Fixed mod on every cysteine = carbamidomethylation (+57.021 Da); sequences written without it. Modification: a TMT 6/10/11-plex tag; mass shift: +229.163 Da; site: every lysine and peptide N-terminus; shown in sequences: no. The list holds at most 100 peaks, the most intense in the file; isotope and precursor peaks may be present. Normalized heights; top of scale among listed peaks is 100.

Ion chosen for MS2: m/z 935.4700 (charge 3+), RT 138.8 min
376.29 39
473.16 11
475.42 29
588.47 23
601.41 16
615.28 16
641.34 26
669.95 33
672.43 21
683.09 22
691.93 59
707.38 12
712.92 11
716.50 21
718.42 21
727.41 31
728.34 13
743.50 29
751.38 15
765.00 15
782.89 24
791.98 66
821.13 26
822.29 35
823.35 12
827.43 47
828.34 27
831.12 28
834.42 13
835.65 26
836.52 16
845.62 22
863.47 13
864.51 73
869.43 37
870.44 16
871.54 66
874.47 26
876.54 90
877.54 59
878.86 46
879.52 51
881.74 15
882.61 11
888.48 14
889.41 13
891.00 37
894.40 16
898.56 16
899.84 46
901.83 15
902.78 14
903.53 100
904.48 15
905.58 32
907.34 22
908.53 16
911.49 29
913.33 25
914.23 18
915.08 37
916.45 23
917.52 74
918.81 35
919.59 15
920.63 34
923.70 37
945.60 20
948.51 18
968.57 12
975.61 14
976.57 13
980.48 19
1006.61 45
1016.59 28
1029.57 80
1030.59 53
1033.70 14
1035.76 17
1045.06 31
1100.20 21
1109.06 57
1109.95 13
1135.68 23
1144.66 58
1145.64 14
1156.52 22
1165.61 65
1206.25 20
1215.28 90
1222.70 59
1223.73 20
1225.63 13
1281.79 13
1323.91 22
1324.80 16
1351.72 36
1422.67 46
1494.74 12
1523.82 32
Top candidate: ELAEAMAAQHTAESECEQ(deam)LVK
How sure: 55%
Precursor neutral mass: 2803.388 Da
Assignments: 1215.28 is b20 2+, 791.98 is b13 2+, 1165.61 is b19 2+, 691.93 is b11 2+, 1222.70 is y8, 1144.66 is b9, 1109.06 is b18 2+, 899.84 is b15 2+, 1422.67 is y10, 1006.61 is y6, 376.29 is y1, 1351.72 is y9, 1523.82 is y11, 727.41 is b12 2+, 743.50 is b5, 475.42 is y2, 831.12 is y12 2+, 1016.59 is b8, 835.65 is b14 2+, 641.34 is b10 2+, 874.47 is b6, 782.89 is b13-H2O 2+, 1135.68 is y7, 588.47 is y3, 683.09 is b11-H2O 2+, 718.42 is b12-H2O 2+, 1100.20 is b18-H2O 2+, 672.43 is b4, 945.60 is b7, 1206.25 is b20-H2O 2+, 1145.64 is b9 isotope, 1281.79 is b10

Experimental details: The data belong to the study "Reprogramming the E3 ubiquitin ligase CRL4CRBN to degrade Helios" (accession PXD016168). The sample was taken from Homo sapiens. Recorded for this sample: run type: fraction series; strain: Jurkat; material: cells; health: T-cell acute lymphoblastic leukemia cell line; time: 4 hours; tmt channels: vehicle (DMSO) x3, ALV1 1 µM, ALV2 1 µM; fraction: 24. Protein cleavage by trypsin. Run on Orbitrap Fusion Lumos, fragmented with CID. Fragment masses are of low resolution, good to about 0.5 m/z.